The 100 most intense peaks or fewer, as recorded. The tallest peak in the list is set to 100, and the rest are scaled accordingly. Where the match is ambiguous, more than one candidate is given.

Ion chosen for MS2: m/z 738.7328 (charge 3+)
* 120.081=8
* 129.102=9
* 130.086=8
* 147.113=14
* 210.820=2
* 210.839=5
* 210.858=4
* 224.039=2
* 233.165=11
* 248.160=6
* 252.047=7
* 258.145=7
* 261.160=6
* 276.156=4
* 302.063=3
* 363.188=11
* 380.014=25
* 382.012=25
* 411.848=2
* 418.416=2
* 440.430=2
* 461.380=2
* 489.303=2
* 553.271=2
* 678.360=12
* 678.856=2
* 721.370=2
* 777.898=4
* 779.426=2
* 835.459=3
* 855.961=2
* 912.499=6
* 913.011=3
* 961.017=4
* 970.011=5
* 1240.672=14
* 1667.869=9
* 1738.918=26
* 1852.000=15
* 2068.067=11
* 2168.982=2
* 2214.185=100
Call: LSSGLRINRAGDDAAGLAISEK (90%)
PTMs: none
Protein: Flagellin (hag, P02968)
Protein positions: 30-51
Taxon: Bacillus subtilis
Precursor neutral mass: 2213.177 Da
Order not fixed by the main ion series: L1-D12, A14-G16
Matched peaks:
147.113,y1
276.156,y2
363.188,y3
1240.672,b12
678.360,b13^2
777.898,b16^2
1667.869,b17
1738.918,b18
1852.000,b19
970.011,b20^2
2068.067,b21
129.102,y1-H2O
130.086,y1-NH3
258.145,y2-H2O
961.017,b20-H2O^2
2214.185,prec
678.856,b13^2+i

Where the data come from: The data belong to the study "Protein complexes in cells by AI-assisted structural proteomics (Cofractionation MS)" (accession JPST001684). The sample was prepared from Bacillus subtilis subsp. subtilis str. 168. Sample conditions: strain: 168. The proteins were cleaved with trypsin. Mass spectrometer: Q Exactive.